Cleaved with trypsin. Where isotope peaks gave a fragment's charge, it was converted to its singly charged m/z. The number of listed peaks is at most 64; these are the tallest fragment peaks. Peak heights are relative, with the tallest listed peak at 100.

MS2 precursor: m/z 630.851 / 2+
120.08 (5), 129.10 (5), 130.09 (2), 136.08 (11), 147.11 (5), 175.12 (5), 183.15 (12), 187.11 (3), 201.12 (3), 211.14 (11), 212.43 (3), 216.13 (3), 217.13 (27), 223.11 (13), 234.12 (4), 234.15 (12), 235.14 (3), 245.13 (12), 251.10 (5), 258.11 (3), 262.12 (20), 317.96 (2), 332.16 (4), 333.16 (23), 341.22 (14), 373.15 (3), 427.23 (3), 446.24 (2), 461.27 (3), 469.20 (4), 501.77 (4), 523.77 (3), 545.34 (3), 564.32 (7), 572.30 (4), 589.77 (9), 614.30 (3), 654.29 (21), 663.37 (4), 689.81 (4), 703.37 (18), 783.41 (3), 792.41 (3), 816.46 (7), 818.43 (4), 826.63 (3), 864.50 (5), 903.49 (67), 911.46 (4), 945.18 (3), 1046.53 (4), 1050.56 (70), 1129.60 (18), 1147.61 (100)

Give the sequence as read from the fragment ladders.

Since the precursor at m/z 630.851 has charge 2+, its neutral mass is 1259.687 Da.

Reading the y ions from the C-terminus, with water plus a proton (19.018) as the start:
y1 147.11: +128.09 = K
y2 234.15: +87.04 = S
y4 461.27: +227.12 = a gap that fits A + R, or L/I + N, or Q + V (order open)
y6 703.37: +242.10 = a gap that fits N + Q (order open)
y7 816.46: +113.09 = L/I
y8 903.49: +87.03 = S
y9 1050.56: +147.07 = F
y10 1147.61: +97.05 = P
Final y -> MH+: 113.08 = L/I

Partial sequence: LPFSL(242.10 Da)(227.12 Da)SK. Mass does not tell L from I, so L stands for either.

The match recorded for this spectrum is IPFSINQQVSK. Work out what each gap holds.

Gap 242.10 -> NQ (242.102)
Gap 227.12 -> QV (227.127)
Total: 1259.687 Da calculated, 1259.687 Da from the precursor.

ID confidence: 99%
Annotation:
mz,ion
120.08,F immonium
129.10,y1-H2O+
130.09,y1-NH3+
147.11,y1+
183.15,a2+
187.11,internal VS
201.12,internal SI
211.14,b2+
216.13,y2-H2O+
217.13,internal PF-CO
234.15,y2+
245.13,internal PF
332.16,internal PFS
461.27,y4+
703.37,y6+
783.41,b7-NH3+
816.46,y7+
903.49,y8+
911.46,b8-NH3+
1050.56,y9+
1129.60,y10-H2O+
1147.61,y10+